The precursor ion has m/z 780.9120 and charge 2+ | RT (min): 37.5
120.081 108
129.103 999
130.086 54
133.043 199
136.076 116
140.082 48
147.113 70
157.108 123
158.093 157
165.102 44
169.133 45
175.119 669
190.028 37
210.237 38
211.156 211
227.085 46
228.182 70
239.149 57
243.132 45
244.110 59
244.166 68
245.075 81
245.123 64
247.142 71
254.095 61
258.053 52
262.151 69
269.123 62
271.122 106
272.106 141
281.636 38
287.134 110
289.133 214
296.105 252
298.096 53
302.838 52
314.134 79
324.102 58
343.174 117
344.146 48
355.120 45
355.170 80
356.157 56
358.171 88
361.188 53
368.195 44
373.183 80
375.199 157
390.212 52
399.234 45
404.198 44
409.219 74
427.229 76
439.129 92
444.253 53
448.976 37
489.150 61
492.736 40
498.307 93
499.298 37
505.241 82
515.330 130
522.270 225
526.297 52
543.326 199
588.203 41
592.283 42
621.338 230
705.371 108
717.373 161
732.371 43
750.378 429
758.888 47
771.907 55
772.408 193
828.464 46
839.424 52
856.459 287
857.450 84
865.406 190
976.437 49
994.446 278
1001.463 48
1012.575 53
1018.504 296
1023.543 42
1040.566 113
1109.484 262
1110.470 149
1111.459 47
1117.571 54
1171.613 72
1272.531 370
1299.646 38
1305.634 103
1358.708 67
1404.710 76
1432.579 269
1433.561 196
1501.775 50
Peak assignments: y1 = 175.12, y2 = 262.15, y3 = 390.21, y5 = 592.28, y6 = 705.37, y9 = 1018.50, y10 = 1117.57, y12 = 1305.63, y13 = 1404.71, b4 = 444.25, b5 = 543.33, b8 = 856.46, b10 = 1040.57, b11 = 1171.61, y1-H2O = 157.11, y1-NH3 = 158.09, y2-NH3 = 245.12, y3-NH3 = 373.18, y9-NH3 = 1001.46, b2-NH3 = 239.15, b4-NH3 = 427.23, b5-NH3 = 526.30, b8-NH3 = 839.42, b10-NH3 = 1023.54, a2 = 228.18, a5 = 515.33, a10 = 1012.58, p-H2O++ = 771.91, p-NH3++ = 772.41, int. PSE = 314.13
Call: RVSTVPSEIAMQSR (secure)
Formula: C64H113N21O22S
Calculated monoisotopic mass: 1559.8090 Da
Precursor mass error: +0.3 ppm
Intensity explained: 30%
Backbone bonds with an ion: 10 of 13
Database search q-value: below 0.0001
Source protein: 2-oxoglutarate dehydrogenase E1 component (sucA, B4ESQ9)
Location: 561-574
Species: Proteus mirabilis
Measured neutral mass: 1559.809 Da
Likely interfering peptide: KC[Carbamidomethyl]YDEDEVFAER (2+), giving b2 = 289.13, y3 = 375.20, y4 = 522.27, y5 = 621.34, y6 = 750.38, y7 = 865.41, y8 = 994.45, y10 = 1272.53

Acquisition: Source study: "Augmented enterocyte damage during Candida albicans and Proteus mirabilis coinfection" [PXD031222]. The study covers Candida albicans and Proteus mirabilis HI4320. Experimental condition: strain: HI4320; medium: KBM cell culture medium; treatment: none (unconditioned medium); time: 5 h. Cleaved with trypsin. Mass spectrometer: Q Exactive HF.